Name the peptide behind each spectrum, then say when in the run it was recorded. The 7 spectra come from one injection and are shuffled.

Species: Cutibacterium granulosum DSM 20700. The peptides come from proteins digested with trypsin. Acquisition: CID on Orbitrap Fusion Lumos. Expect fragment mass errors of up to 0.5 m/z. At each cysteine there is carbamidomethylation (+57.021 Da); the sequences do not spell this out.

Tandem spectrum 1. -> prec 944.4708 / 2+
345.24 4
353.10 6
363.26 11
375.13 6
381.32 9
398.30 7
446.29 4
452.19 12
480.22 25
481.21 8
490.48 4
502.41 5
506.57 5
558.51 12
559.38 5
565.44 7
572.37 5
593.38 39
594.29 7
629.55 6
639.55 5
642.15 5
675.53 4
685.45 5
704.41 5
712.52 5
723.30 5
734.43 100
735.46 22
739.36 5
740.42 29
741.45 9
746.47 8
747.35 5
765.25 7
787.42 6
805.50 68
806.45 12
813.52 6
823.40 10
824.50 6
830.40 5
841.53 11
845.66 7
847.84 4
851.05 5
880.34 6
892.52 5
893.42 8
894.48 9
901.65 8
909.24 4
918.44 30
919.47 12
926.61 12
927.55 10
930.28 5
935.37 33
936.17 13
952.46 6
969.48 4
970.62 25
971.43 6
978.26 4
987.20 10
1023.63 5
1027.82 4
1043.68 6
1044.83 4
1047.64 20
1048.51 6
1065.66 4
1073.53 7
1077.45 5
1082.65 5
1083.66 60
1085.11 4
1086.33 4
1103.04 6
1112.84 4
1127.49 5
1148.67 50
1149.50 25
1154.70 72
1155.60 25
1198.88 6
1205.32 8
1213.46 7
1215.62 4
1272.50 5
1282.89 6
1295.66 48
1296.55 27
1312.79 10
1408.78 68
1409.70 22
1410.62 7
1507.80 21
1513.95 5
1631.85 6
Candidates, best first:
* GVSHVLFTEIAPMMAER - probable
Peaks accounted for: 363.26 b4-H2O | 375.13 y3 | 381.32 b4 | 480.22 b5 | 481.21 b5 13C | 565.44 a6 | 593.38 b6 | 594.29 b6 13C | 712.52 a7 | 734.43 y6 | 735.46 y6 13C | 740.42 b7 | 741.45 b7 13C | 787.42 y7-H2O | 805.50 y7 | 806.45 y7 13C | 813.52 a8 | 823.40 y14^2 or b8-H2O | 841.53 b8 | 918.44 y8 | 919.47 y8 13C | 935.37 precursor-H2O^2 | 970.62 b9 | 971.43 b9 13C | 1047.64 y9 | 1048.51 y9 13C | 1065.66 b10-H2O | 1083.66 b10 | 1148.67 y10 | 1149.50 y10 13C | 1154.70 b11 | 1155.60 b11 13C | 1295.66 y11 | 1296.55 y11 13C | 1408.78 y12 | 1409.70 y12 13C | 1507.80 y13 | 1513.95 b14
tR = 61.5 min

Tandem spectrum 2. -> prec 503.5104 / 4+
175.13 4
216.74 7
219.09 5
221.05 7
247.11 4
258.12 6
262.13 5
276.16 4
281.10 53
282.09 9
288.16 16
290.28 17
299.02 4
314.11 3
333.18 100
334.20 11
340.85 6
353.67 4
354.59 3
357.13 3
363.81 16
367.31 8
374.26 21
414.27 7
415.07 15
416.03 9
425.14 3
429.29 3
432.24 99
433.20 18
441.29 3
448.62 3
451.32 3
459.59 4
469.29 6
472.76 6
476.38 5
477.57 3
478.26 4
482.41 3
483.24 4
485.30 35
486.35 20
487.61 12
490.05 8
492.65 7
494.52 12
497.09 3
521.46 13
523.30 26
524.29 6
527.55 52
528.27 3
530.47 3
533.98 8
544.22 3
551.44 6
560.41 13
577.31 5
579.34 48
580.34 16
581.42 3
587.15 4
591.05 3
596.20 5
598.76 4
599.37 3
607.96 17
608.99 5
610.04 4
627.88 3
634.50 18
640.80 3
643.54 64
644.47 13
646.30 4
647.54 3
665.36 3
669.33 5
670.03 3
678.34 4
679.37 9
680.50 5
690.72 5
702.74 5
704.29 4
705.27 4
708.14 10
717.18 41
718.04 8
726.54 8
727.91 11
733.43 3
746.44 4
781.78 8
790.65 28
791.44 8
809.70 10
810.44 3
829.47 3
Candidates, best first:
* ELAHLAHTVNAGAFM[Oxidation]VGTR - confident
Peaks accounted for: 175.13 y1 | 276.16 y2 | 290.28 y5^2 | 314.11 b3 | 333.18 y3 | 363.81 y6^2 | 432.24 y4 | 451.32 b4 | 527.55 b15^3 | 579.34 y5 or b11^2 | 607.96 b12^2 | 634.50 b13-H2O^2 | 643.54 b13^2 | 717.18 b14^2 | 790.65 b15^2
tR = 39.0 min

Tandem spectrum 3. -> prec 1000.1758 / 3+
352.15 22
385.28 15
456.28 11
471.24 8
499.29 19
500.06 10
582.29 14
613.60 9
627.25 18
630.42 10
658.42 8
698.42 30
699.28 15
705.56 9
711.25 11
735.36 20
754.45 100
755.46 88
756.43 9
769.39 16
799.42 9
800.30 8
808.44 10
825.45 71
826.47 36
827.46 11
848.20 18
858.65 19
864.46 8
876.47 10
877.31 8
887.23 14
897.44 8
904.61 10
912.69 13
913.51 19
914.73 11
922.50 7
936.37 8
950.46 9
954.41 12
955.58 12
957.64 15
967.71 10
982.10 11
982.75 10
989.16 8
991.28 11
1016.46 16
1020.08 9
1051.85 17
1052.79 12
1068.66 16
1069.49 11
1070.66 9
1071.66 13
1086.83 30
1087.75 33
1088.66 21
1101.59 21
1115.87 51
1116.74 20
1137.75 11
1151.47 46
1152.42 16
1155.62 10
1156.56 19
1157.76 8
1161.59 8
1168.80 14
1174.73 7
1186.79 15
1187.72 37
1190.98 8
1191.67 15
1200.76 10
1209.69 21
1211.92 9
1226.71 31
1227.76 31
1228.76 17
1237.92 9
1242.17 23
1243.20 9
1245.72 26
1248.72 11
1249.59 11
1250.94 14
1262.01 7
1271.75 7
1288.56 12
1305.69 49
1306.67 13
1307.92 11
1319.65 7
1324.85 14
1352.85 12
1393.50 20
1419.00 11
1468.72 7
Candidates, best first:
* M[Oxidation]FGFQAAGAAPLVLGHDVENPETVATAIR - confident
Peaks accounted for: 352.15 b3 | 471.24 a4 | 499.29 b4 | 627.25 b5 | 630.42 y6 | 698.42 b6 | 699.28 b6 13C | 769.39 b7 | 808.44 b8-H2O | 897.44 b9 | 950.46 b10-H2O | 957.64 y9 | 967.71 y18^2 | 1016.46 y19^2 | 1051.85 y20^2 | 1071.66 y10 | 1115.87 y22^2 | 1151.47 y23^2 | 1161.59 b12-NH3 | 1186.79 y24^2 | 1200.76 y11 | 1250.94 y25^2 | 1352.85 y27^2
tR = 67.2 min

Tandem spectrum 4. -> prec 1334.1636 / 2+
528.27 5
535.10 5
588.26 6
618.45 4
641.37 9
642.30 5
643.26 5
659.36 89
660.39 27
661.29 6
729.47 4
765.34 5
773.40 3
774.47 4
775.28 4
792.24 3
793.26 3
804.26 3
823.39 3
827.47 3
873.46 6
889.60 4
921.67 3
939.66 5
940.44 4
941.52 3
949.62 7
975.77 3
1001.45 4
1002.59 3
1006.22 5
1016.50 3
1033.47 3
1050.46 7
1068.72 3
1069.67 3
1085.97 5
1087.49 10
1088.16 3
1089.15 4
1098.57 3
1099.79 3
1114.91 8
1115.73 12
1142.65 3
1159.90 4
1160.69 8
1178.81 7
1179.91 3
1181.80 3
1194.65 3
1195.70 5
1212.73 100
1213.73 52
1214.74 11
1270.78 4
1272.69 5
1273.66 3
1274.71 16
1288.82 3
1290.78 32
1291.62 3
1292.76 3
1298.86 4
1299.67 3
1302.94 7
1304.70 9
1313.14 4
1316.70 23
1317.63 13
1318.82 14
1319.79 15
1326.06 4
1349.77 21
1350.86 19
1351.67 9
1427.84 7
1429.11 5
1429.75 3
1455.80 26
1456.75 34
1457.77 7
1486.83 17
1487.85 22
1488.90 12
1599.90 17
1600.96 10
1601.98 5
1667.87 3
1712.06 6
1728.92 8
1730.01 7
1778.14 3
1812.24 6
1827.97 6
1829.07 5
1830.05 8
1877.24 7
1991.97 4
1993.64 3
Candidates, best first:
* FYESAEIVELHHPNKVDAPSGTAR - confident
Peaks accounted for: 588.26 y6 | 641.37 y7-H2O | 642.30 y7-H2O 13C | 659.36 y7 | 660.39 y7 13C | 774.47 y8 | 873.46 y9 | 939.66 b8 | 1050.46 b9-H2O | 1098.57 y11-NH3 | 1115.73 y11 | 1181.80 b10 | 1194.65 y12-H2O | 1195.70 y12-NH3 | 1212.73 y12 | 1213.73 y12 13C | 1290.78 a11 | 1318.82 b11 | 1349.77 y13 | 1350.86 y13 13C | 1455.80 b12 | 1486.83 y14 | 1599.90 y15 | 1600.96 y15 13C | 1728.92 y16 | 1730.01 y16 13C | 1827.97 y17 | 1829.07 y17 13C | 1991.97 b17-NH3
tR = 34.1 min

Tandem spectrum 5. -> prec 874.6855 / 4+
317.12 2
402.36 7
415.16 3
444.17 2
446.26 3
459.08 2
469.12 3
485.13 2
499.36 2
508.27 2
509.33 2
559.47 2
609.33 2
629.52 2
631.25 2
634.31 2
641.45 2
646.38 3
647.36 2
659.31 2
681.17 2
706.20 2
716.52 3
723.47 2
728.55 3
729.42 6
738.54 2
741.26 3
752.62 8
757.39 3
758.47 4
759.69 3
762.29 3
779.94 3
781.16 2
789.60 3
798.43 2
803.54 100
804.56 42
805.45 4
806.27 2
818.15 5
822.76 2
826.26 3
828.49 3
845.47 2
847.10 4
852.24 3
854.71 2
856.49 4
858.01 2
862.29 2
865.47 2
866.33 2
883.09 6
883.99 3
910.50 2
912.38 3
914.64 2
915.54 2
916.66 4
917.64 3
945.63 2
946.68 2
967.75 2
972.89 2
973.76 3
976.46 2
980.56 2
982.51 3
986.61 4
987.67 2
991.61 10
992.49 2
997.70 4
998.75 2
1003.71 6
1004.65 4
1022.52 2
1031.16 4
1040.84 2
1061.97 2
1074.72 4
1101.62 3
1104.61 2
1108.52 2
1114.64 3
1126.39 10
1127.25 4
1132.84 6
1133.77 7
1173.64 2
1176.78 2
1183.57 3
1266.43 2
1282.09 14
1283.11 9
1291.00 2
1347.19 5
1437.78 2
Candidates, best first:
* MLAMDEGNPDVVIHEIGGTVGDIESLPFLEAAR - confident
Peaks accounted for: 559.47 y5 | 803.54 y7 | 804.56 y7 13C | 845.47 b8-NH3 | 883.09 b16^2 | 916.66 y8 | 917.64 y8 13C | 1003.71 y9 | 1004.65 y9 13C | 1126.39 b22^2 | 1132.84 y10 | 1282.09 b25-H2O^2 or b25-NH3^2
tR = 79.1 min

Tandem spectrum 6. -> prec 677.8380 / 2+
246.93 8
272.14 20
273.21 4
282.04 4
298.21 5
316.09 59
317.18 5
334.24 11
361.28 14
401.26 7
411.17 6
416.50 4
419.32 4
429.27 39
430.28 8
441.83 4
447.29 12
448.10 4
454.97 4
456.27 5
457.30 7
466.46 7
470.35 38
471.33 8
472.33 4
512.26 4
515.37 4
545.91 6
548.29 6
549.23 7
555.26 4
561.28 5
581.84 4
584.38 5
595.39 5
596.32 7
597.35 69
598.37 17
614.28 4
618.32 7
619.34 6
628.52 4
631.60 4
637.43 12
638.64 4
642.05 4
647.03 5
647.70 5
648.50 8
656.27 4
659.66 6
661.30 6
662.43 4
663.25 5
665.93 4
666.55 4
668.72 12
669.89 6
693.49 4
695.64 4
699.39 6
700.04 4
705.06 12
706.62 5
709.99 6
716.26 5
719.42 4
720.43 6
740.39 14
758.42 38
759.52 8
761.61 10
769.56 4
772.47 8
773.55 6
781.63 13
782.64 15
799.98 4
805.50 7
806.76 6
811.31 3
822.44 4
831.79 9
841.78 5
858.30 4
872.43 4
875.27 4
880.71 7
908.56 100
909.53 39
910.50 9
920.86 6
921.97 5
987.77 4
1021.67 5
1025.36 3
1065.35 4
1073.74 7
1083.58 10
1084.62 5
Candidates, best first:
* DMSLPDVPIDPR - confident
Peaks accounted for: 272.14 y2 | 316.09 b3-H2O | 334.24 b3 | 419.32 a4 | 429.27 b4-H2O | 430.28 b4-H2O 13C | 447.29 b4 | 448.10 b4 13C | 597.35 y5 | 598.37 y5 13C | 668.72 precursor-H2O^2 | 740.39 b7-H2O | 758.42 b7 | 759.52 b7 13C | 908.56 y8 | 909.53 y8 13C | 1021.67 y9 | 1083.58 b10 | 1084.62 b10 13C
tR = 62.5 min

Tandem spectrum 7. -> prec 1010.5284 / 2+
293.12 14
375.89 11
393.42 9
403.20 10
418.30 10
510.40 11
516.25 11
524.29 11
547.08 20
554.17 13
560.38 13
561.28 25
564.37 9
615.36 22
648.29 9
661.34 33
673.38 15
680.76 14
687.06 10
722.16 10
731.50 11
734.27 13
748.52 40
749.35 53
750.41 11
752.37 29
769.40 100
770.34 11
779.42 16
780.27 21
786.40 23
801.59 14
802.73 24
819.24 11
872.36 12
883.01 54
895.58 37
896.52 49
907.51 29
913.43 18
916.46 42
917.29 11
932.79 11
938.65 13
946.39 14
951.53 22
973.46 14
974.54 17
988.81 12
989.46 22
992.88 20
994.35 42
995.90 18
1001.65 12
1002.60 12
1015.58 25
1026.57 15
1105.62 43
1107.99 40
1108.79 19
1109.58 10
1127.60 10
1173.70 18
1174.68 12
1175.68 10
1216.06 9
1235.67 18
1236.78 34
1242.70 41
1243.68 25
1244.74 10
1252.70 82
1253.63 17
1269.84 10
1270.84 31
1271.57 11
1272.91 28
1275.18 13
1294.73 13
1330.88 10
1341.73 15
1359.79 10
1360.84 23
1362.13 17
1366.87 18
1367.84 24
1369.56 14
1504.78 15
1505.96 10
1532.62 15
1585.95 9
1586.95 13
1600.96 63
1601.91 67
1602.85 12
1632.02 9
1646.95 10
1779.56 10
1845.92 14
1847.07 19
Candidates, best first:
* KQYPHMQIVFSPEFLR - confident
Peaks accounted for: 403.20 b3-NH3 | 418.30 y3-NH3 | 564.37 y4 | 661.34 y5 | 731.50 y6-NH3 | 748.52 y6 | 895.58 y7 | 896.52 b7-NH3 | 913.43 b7 | 994.35 y8 | 1001.65 precursor-H2O^2 | 1026.57 b8 | 1107.99 y9 | 1108.79 y9 13C | 1235.67 y10 | 1272.91 b10 | 1341.73 b11-H2O | 1359.79 b11 | 1366.87 y11 | 1585.95 b13 | 1600.96 y13 | 1601.91 y13 13C | 1845.92 b15 | 1847.07 b15 13C
tR = 53.9 min